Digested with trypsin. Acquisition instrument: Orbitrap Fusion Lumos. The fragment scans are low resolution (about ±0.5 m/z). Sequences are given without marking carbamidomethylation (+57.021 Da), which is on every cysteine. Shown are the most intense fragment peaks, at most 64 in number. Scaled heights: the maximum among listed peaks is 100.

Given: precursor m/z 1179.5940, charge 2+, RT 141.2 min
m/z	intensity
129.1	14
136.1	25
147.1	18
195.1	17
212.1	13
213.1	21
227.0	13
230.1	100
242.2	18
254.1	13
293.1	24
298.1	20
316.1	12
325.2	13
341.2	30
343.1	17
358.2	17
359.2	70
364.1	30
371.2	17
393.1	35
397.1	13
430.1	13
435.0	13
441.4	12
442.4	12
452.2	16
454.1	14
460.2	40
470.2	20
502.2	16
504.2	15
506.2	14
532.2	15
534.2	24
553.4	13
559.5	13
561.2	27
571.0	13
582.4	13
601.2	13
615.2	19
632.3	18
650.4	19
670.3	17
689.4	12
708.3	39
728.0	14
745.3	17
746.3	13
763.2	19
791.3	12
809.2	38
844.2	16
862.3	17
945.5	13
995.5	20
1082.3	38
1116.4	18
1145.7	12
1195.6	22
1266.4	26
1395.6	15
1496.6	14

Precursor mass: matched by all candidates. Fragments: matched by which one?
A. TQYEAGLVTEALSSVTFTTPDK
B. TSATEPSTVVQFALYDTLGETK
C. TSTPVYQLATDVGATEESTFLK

It's A: TQYEAGLVTEALSSVTFTTPDK. Matched b and y ion counts: 17 for A, 2 for B and 3 for C.

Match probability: 0.99
Peak assignments: 147.1 y1 | 359.2 y3 | 460.2 y4 | 561.2 y5 | 708.3 y6 | 809.2 y7 | 995.5 y9 | 1082.3 y10 | 1195.6 y11 | 1266.4 y12 | 1395.6 y13 | 1496.6 y14 | 230.1 b2 | 393.1 b3 | 650.4 b6 | 763.2 b7 | 862.3 b8 | 129.1 y1-H2O | 341.2 y3-H2O | 791.3 y7-H2O | 212.1 b2-H2O | 213.1 b2-NH3 | 504.2 b4-H2O | 632.3 b6-H2O | 745.3 b7-H2O | 844.2 b8-H2O | 945.5 b9-H2O | 136.1 Y immonium